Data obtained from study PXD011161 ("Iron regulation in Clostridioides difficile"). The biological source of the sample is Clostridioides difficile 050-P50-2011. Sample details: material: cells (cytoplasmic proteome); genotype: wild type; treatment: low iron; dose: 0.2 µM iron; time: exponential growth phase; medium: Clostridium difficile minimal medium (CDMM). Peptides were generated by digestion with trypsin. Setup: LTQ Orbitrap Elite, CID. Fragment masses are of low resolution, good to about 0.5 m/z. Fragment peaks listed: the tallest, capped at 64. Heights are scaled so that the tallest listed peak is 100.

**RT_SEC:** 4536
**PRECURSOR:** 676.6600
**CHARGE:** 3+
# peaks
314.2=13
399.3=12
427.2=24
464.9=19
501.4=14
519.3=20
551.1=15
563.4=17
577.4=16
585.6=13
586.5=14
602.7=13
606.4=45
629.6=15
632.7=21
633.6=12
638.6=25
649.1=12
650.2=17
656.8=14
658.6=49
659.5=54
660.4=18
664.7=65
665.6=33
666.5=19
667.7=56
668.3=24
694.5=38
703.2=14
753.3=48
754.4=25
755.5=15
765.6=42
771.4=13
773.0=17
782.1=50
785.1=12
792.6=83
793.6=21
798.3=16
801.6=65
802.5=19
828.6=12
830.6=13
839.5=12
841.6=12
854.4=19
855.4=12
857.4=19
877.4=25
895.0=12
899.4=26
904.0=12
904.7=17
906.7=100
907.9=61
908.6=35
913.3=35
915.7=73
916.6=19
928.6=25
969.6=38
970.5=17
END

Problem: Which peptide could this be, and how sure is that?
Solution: VVDLPGIYAMDTFSNEEK (confidence 0.99)

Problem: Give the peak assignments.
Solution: y4 519.3; y5 +S 606.4; y7 +TF 854.4; y8 +D 969.6; y9^2 +M 551.1; y10^2 +A 586.5; y11^2 +Y 667.7; y14^2 +PGI 801.6; y16^2 +DL 915.7; b3 +VVD 314.2; b4 +L 427.2; b7 +PGI 694.5; b8 +Y 857.4; b9 +A 928.6; b9^2 464.9; b12^2 +MDT 638.6; b6-H2O 563.4; b8-H2O 839.5; y6 or y13^2 753.3; y7 M+1 855.4; y8 M+1 970.5

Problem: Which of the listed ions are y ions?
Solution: y4, y5, y7, y8, y9, y10, y11, y14 and y16.

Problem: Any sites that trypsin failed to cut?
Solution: None present.

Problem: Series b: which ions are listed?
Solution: b3, b4, b7, b8, b9 and b12.